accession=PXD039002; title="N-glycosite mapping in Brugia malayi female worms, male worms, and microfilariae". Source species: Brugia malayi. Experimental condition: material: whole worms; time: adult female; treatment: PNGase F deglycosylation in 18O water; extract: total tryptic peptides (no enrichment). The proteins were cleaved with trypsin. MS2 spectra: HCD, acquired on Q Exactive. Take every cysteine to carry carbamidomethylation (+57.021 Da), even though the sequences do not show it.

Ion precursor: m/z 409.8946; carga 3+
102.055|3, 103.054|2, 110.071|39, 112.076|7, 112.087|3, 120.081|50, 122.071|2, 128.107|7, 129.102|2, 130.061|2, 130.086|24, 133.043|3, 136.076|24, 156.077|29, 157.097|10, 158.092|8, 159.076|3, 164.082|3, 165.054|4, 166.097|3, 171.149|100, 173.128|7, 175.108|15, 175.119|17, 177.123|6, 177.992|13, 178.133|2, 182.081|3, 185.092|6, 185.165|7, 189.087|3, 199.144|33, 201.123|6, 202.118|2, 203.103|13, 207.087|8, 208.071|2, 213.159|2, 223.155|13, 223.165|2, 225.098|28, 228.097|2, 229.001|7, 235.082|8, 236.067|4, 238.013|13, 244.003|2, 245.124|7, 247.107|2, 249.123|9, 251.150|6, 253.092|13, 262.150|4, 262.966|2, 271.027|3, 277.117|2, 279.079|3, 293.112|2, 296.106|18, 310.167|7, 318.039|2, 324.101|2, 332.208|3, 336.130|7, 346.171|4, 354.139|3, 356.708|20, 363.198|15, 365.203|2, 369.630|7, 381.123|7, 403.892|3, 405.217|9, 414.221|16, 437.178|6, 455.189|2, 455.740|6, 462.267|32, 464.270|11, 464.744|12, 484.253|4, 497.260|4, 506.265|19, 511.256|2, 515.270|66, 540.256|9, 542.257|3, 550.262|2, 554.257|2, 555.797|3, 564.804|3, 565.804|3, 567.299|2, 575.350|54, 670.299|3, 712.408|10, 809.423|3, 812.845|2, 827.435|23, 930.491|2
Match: VVTTDHIVTSR
Probability correct: 0.99
Lower-ranked matches: none close
Formula: C52H90N16O18
Precursor mass error: +0.1 ppm
Matched intensity: 64%
Bonds covered: 10 of 10
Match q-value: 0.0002
Source protein: D-lactate dehydratase (Bm1804, A0A0H5S602)
Taxon: Brugia malayi
Observed mass: 1226.662 Da
Residues whose order the peaks leave open: none
Fragment matches: a2 = 171.149; y9^2+ = 515.270; y5 = 575.350; H immonium = 110.071; b2 = 199.144; y4 = 462.267; int. DH-28 = 225.098; y7 = 827.435; y6^2+ = 356.708; y9-18^2+ = 506.265; y1 = 175.119; y7^2+ = 414.221; y3 = 363.198; int. TT-28 = 175.108; int. DH = 253.092; int. TT = 203.103; int. HI-28 = 223.155; y8^2+ = 464.744; y6 = 712.408; y7-18^2+ = 405.217; y1-17 = 158.092; int. TDH-18 = 336.130; y2-17 = 245.124; int. VT-28 = 173.128; y8^3+ = 310.167; int. IV-28 = 185.165; int. TT-18 = 185.092; y8-18^2+ = 455.740; int. HI = 251.150; int. VT = 201.123; y2 = 262.150; y3-17 = 346.171; R-17 immonium = 112.087; y10-18^2+ = 555.797; y7-18 = 809.423; precursor-18^3+ = 403.892; int. TS = 189.087; int. TDH = 354.139; y10^2+ = 564.804; int. TTDH = 455.189; int. IV = 213.159